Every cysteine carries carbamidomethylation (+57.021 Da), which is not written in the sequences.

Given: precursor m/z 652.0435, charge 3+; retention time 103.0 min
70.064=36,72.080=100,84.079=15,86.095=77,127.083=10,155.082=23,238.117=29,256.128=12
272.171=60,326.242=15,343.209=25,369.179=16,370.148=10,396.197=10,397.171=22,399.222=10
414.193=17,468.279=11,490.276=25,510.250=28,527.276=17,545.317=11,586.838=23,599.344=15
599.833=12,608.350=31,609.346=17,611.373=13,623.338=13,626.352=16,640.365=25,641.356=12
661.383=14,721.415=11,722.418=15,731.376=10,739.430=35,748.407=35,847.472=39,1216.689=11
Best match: QADVIIVPGTIVSK[Carbamyl]FAPR
Est. probability: 90%
Formula: C89H148N24O25 | Calculated mass: 1953.1047 Da | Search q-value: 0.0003 | Protein: NADH dehydrogenase (nuoB, I3R385) | Protein positions: 99-116 | Stretches of unproven order: Q1-V4, P8-I11, P17-R18
Ion assignments:
70.064=36 [imm(P)],72.080=100 [imm(V)],84.079=15 [unknown],86.095=77 [imm(L/I)],127.083=10 [unknown],155.082=23 [int(PG)],238.117=29 [int(PGT-H2O)],256.128=12 [int(PGT)]
272.171=60 [y2],326.242=15 [int(VII)],343.209=25 [y3],369.179=16 [unknown],370.148=10 [unknown],396.197=10 [unknown],397.171=22 [b4-NH3],399.222=10 [int(ADVI)]
414.193=17 [b4],468.279=11 [int(PGTIV)],490.276=25 [y4],510.250=28 [b5-NH3],527.276=17 [b5],545.317=11 [unknown],586.838=23 [unknown],599.344=15 [y11-H2O^2]
599.833=12 [y11-NH3^2],608.350=31 [y11^2],609.346=17 [unknown],611.373=13 [unknown],623.338=13 [b6-NH3],626.352=16 [unknown],640.365=25 [b6],641.356=12 [unknown]
661.383=14 [y5],721.415=11 [b7-H2O],722.418=15 [b7-NH3],731.376=10 [y6-NH3],739.430=35 [b7],748.407=35 [y6],847.472=39 [y7],1216.689=11 [unknown]

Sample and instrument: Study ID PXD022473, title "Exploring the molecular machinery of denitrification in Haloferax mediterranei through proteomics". Organism of origin: Haloferax mediterranei ATCC 33500. Sample details: strain: R-4 (ATCC 33500); material: membrane fraction (detergent micelles); genotype: wild type; treatment: anaerobic with 50 mM nitrate (denitrifying); time: 6 days anaerobic incubation; medium: 20% salt water with 0.5% yeast extract; extract: Triton X-100 solubilised membrane proteins; method: reversed-phase peptide LC, positive ESI QTOF, Auto MS/MS. The sample was digested using trypsin. Fragmentation: CID.